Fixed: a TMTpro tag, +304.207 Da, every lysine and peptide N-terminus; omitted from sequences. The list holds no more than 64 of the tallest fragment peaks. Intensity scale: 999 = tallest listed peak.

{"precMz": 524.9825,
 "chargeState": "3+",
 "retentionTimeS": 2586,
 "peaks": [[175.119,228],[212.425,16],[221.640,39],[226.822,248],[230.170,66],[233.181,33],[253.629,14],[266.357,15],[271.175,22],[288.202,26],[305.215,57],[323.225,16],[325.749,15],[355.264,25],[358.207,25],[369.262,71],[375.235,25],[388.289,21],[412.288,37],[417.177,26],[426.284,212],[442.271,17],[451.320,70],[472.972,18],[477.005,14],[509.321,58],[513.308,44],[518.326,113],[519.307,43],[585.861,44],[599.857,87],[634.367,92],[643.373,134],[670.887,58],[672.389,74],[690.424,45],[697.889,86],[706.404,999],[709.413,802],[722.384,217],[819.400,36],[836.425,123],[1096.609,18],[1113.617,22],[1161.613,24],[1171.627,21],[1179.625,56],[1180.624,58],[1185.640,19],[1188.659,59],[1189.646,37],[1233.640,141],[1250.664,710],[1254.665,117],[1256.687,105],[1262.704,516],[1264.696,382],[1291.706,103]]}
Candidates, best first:
1. KNPSYSLR, 99%
Formula: C58[13C]14H119N15[15N]4O19 | Theoretical neutral mass: 1571.9281 Da | Share of listed intensity explained: 23% | Backbone bonds with an ion: 6 of 7 | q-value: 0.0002 | Protein match: HTH cro/C1-type domain-containing protein (Bd1885, Q6MLW8) | Protein positions: 21-28 | Neutral mass: 1571.926 Da | Order taken from the database: P3-S4
Peak labels: 175.119 y(1); 271.175 y(2)-NH3; 288.202 y(2); 305.215 whole tag; 358.207 y(3)-NH3; 369.262 b(1)++; 375.235 y(3); 426.284 b(2)++; 509.321 b(4)-H2O++; 518.326 b(4)++; 519.307 prec-NH3+++; 599.857 b(5)++; 634.367 b(6)-H2O++; 643.373 b(6)++; 722.384 y(6); 819.400 y(7)-NH3; 836.425 y(7)

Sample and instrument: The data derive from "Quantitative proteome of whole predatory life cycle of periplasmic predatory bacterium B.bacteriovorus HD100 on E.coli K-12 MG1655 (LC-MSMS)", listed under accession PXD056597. The biological source of the sample is Bdellovibrio bacteriovorus HD100. Digested with trypsin. Data acquired on Orbitrap Fusion Lumos.